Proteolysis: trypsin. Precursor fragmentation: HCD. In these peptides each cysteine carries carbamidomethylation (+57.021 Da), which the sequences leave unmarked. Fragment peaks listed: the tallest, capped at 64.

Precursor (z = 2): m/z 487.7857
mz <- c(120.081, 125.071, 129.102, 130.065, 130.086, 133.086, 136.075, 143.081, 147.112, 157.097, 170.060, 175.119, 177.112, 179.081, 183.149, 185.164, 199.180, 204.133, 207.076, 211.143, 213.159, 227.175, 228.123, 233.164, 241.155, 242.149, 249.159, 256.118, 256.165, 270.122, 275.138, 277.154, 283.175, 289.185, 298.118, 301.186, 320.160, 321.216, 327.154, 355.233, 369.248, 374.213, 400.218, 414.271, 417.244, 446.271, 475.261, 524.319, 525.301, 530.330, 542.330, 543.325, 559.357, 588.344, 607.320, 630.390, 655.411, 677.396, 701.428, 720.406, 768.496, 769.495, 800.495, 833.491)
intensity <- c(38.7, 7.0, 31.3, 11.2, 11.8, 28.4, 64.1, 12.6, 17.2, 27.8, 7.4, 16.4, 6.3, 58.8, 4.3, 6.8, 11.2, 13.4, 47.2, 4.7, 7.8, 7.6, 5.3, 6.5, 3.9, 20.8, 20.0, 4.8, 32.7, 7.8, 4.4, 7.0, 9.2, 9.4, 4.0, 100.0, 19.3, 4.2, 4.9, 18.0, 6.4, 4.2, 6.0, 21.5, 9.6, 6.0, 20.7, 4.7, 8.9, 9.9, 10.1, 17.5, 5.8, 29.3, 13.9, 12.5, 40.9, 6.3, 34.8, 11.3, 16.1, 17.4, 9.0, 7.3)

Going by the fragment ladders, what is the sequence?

A precursor at m/z 487.7857 with charge 2+ means a neutral mass of 973.557 Da.

y series (read from the C-terminus; start 19.018, water plus a proton):
y1 147.112: +128.094 = K
y2 204.133: +57.021 = G
y3 301.186: +97.053 = P
y4 414.271: +113.085 = L/I
y5 542.330: +128.059 = Q
y6 655.411: +113.081 = L/I
y7 768.496: +113.085 = L/I
How far from the last y ion to MH+? 206.07 = Y with the terminal +43.01

From the N-terminus, the b series, with one proton (1.007) as its origin:
b1 207.076: +206.069 = Y with the terminal +43.01
b2 320.160: +113.084 = L/I

The peptide [Carbamyl]-YLLQLPGK is the match, with a theoretical mass of 973.560 Da. The steps do not tell L from I, so the letters chosen there are not shown by the ladders.

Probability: 99%
Fragment assignments: 129.102 [y1-H2O+] | 130.086 [y1-NH3+] | 136.075 [Y immonium] | 147.112 [y1+] | 179.081 [a1+] | 183.149 [internal LP-CO] | 199.180 [internal LL-CO] | 204.133 [y2+] | 207.076 [b1+] | 211.143 [internal LP] | 227.175 [internal LL] | 242.149 [internal LQ] | 283.175 [y3-H2O+] | 301.186 [y3+] | 320.160 [b2+] | 355.233 [internal LLQ] | 414.271 [y4+] | 525.301 [y5-NH3+] | 542.330 [y5+] | 655.411 [y6+] | 768.496 [y7+]